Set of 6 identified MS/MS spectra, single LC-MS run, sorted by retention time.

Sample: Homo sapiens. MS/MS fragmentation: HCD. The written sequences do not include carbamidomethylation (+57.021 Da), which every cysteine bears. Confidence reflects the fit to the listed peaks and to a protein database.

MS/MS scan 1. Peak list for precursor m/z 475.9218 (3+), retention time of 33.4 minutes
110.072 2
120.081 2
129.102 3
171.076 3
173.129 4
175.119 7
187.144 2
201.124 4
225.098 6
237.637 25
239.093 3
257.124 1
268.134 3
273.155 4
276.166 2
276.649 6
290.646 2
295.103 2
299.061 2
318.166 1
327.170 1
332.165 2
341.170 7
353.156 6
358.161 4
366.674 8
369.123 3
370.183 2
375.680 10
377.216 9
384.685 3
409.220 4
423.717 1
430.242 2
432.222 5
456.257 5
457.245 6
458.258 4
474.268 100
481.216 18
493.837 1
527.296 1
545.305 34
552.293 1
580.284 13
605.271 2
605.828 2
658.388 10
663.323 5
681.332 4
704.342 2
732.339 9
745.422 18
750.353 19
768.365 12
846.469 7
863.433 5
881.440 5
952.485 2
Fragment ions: 175.12 = y1; 276.17 = y2; 377.22 = y3; 474.27 = y4; 237.64 = y4^2; 545.31 = y5; 273.16 = y5^2; 658.39 = y6; 745.42 = y7; 846.47 = y8; 225.10 = b2; 353.16 = b3; 481.22 = b4; 580.28 = b5; 290.65 = b5^2; 681.33 = b6; 341.17 = b6^2; 768.37 = b7; 384.69 = b7^2; 881.44 = b8; 952.49 = b9; 456.26 = y4-H2O; 457.25 = y4-NH3; 527.30 = y5-H2O; 663.32 = b6-H2O; 332.17 = b6-H2O^2; 750.35 = b7-H2O; 375.68 = b7-H2O^2; 863.43 = b8-H2O; 432.22 = b8-H2O^2; 552.29 = a5; 173.13 = int(VT-CO); 201.12 = int(VT); 257.12 = int(QQ); 110.07 = immonium H
What it could be: {"SHQQVTSLAPTTR": 0.99}

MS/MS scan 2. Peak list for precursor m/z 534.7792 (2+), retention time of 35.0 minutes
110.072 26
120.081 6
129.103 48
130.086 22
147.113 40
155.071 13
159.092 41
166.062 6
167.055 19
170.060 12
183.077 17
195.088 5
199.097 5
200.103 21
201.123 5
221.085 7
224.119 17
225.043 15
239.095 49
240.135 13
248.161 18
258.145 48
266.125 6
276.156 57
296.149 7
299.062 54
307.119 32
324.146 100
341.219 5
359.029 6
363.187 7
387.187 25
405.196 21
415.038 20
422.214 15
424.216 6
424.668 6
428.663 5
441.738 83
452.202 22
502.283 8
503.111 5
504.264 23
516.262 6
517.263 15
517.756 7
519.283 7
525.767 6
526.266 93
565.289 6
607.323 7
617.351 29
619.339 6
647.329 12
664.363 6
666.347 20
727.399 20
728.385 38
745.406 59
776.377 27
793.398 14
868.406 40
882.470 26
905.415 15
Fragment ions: 147.11 = y1; 276.16 = y2; 405.20 = y3; 504.26 = y4; 617.35 = y5; 745.41 = y6; 882.47 = y7; 441.74 = y7^2; 324.15 = b2; 452.20 = b3; 565.29 = b4; 664.36 = b5; 793.40 = b6; 129.10 = y1-H2O; 130.09 = y1-NH3; 258.15 = y2-H2O; 387.19 = y3-H2O; 727.40 = y6-H2O; 728.39 = y6-NH3; 647.33 = b5-NH3; 776.38 = b6-NH3; 905.42 = b7-NH3; 296.15 = a2; 525.77 = parent-H2O^2; 526.27 = parent-NH3^2; 266.13 = int(HQ); 341.22 = int(QLV); 110.07 = immonium H; 159.09 = immonium W
What it could be: {"WHQLVEEK": 0.99}

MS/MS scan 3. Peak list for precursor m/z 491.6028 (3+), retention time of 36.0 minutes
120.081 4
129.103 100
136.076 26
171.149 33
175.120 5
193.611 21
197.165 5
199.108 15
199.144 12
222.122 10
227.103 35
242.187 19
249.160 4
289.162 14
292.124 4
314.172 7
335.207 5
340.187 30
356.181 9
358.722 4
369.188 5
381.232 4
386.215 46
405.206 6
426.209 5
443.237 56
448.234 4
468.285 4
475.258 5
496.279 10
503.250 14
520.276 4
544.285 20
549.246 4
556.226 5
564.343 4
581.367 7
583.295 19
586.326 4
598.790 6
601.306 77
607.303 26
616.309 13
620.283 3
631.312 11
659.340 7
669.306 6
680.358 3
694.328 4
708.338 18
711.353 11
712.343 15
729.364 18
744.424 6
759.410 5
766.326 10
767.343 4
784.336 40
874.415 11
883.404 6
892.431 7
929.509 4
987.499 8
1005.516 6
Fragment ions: 175.12 = y1; 289.16 = y3; 386.22 = y4; 193.61 = y4^2; 443.24 = y5; 222.12 = y5^2; 544.29 = y6; 601.31 = y7; 729.36 = y8; 892.43 = y9; 1005.52 = y10; 616.31 = y12^2; 680.36 = y13^2; 242.19 = b2; 468.29 = b4; 581.37 = b5; 744.42 = b6; 929.51 = b8; 369.19 = y4-NH3; 426.21 = y5-NH3; 583.30 = y7-H2O; 711.35 = y8-H2O; 712.34 = y8-NH3; 356.18 = y8-H2O^2; 874.42 = y9-H2O; 987.50 = y10-H2O; 607.30 = y12-H2O^2; 564.34 = b5-NH3; 199.11 = int(PE-CO); 227.10 = int(PE); 340.19 = int(PEL); 503.25 = int(PELY); 631.31 = int(PELYQ); 136.08 = immonium Y
What it could be: {"IKPELYQGTGPGGR": 0.99}

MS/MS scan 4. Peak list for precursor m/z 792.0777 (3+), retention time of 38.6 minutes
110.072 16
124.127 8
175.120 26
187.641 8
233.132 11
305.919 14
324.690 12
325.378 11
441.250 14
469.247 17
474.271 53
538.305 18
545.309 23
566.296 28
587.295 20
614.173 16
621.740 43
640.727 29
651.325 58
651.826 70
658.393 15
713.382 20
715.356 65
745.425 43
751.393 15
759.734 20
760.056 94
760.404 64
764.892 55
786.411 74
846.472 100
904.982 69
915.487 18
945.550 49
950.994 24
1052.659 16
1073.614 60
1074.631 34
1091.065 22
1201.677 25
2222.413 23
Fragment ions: 175.12 = y1; 474.27 = y4; 545.31 = y5; 658.39 = y6; 745.43 = y7; 846.47 = y8; 945.55 = y9; 1073.61 = y10; 1201.68 = y11; 713.38 = y13^2; 904.98 = y17^2; 759.73 = y23^3; 566.30 = b7; 587.30 = b13^2; 651.33 = b14^2; 715.36 = b15^2; 764.89 = b16^2; 915.49 = b19^2; 950.99 = b20^2; 538.31 = a7; 786.41 = parent-NH3^3; 469.25 = int(PSGGGL); 110.07 = immonium H; 651.83 = b14^2 M+1
What it could be: {"PPSGGGLPSAQSHQQVTSLAPTTR": 0.90}

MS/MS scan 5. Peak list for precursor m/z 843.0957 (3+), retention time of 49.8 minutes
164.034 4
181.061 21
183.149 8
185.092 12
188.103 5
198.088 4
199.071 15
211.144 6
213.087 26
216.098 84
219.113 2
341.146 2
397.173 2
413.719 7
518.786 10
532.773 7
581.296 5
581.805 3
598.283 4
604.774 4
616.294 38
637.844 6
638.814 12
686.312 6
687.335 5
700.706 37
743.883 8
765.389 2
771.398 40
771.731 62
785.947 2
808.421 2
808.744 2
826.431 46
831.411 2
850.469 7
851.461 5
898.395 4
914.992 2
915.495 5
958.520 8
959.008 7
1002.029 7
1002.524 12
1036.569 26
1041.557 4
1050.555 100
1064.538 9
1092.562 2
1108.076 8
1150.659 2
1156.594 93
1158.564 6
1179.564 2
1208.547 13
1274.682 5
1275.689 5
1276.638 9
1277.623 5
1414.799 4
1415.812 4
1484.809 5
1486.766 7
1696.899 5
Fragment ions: 616.29 = y6; 826.43 = y8; 413.72 = y8^2; 1036.57 = y10; 518.79 = y10^2; 1414.80 = y14; 785.95 = y15^2; 850.47 = y16^2; 914.99 = y17^2; 958.52 = y18^2; 1002.03 = y19^2; 1050.56 = y20^2; 1108.08 = y21^2; 1156.59 = y22^2; 771.40 = y22^3; 216.10 = b2; 598.28 = y6-H2O; 808.42 = y8-H2O; 1041.56 = y20-H2O^2; 198.09 = b2-H2O; 199.07 = b2-NH3; 188.10 = a2; 183.15 = int(LP-CO); 185.09 = int(PS); 211.14 = int(LP); 213.09 = int(PD); 341.15 = int(QPD); 397.17 = int(PDPS); 686.31 = int(PSSEER); 771.73 = y22^3 M+1; 1002.52 = y19^2 M+1; 1415.81 = y14 M+1
What it could be: {"SQPDPSSEERPPALPLPLPGGEEK": 0.99}

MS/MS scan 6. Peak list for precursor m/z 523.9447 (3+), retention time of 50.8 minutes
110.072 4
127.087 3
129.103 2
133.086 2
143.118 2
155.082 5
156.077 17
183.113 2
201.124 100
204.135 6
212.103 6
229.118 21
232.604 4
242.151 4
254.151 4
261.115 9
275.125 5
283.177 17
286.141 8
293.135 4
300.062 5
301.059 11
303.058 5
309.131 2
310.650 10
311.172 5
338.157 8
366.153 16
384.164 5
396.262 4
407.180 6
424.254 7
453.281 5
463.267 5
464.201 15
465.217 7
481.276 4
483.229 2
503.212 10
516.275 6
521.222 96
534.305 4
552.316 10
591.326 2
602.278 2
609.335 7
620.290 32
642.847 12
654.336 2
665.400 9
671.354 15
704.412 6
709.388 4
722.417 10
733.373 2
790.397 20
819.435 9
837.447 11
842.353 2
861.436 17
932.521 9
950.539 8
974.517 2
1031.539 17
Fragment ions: 156.08 = y1; 293.14 = y2; 407.18 = y4; 464.20 = y5; 232.60 = y5^2; 521.22 = y6; 261.12 = y6^2; 620.29 = y7; 310.65 = y7^2; 733.37 = y8; 790.40 = y9; 861.44 = y10; 974.52 = y11; 1031.54 = y12; 516.28 = y12^2; 642.85 = y15^2; 671.35 = y16^2; 229.12 = b2; 286.14 = b3; 709.39 = b8; 837.45 = b10; 950.54 = b11; 275.13 = y2-H2O; 819.44 = b10-H2O; 932.52 = b11-H2O; 201.12 = a2; 127.09 = int(GP-CO); 155.08 = int(GP); 212.10 = int(GPG); 242.15 = int(GLA); 254.15 = int(PGV); 309.13 = int(GGGH); 311.17 = int(GPGV); 424.25 = int(PGVGL); 110.07 = immonium H
What it could be: {"DLGPGVGLAGLVGGGGHH": 0.99}